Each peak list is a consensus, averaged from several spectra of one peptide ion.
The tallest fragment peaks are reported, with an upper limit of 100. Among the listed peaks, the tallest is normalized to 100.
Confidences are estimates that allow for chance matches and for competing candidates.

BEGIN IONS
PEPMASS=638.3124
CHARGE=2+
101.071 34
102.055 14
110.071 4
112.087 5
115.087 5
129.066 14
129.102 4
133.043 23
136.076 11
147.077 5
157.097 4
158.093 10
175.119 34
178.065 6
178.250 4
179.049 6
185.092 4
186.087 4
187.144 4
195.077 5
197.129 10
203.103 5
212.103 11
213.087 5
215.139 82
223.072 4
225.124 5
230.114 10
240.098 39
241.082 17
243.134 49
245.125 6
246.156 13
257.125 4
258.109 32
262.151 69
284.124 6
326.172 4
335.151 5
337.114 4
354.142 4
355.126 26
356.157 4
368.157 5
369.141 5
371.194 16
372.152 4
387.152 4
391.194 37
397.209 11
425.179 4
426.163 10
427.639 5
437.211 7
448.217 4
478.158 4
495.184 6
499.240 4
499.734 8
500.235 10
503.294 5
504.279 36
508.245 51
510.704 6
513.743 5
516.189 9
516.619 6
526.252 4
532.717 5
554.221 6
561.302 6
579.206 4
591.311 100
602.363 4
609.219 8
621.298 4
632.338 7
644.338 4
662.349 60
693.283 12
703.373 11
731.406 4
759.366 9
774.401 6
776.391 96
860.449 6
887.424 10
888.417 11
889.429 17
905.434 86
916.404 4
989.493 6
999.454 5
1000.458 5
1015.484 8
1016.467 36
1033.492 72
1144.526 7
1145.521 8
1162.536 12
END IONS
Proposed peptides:
- LEQENASLESR, probability 99%
Modified residues: none | Formula: C51H86N16O22 | Theoretical neutral mass: 1274.6103 Da | Explained intensity: 71% | From protein: Keratin, type I cuticular Ha5 (KRT35, Q92764) | Position in protein: 118-128 | Organism: Homo sapiens | Order not fixed by the main ion series: none
Fragment assignments: imm. Q = 101.071, imm. E = 102.055, imm. R-NH3 = 112.087, y1-NH3 = 158.093, y1 = 175.119, internal NA = 186.087, a2 = 215.139, b2-H2O = 225.124, internal EQ-CO = 230.114, internal EQ-H2O = 240.098, b2 = 243.134, y2-NH3 = 245.125, internal EQ = 258.109, y2 = 262.151, internal QEN-H2O = 354.142, internal EQE-H2O = 369.141, b3 = 371.194, internal QEN = 372.152, internal EQE = 387.152, y3 = 391.194, b4 = 500.235, y4 = 504.279, y9-H2O 2+ = 508.245, y5 = 591.311, y6-H2O = 644.338, y6 = 662.349, y7-NH3 = 759.366, y7 = 776.391, y8-H2O = 887.424, y8-H2O isotope = 888.417, y8 = 905.434, y9-H2O = 1015.484, y9-NH3 = 1016.467, y9 = 1033.492, y10-H2O = 1144.526, y10-H2O isotope = 1145.521, y10 = 1162.536

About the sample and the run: This one is from Homo sapiens. MS/MS fragmentation: HCD.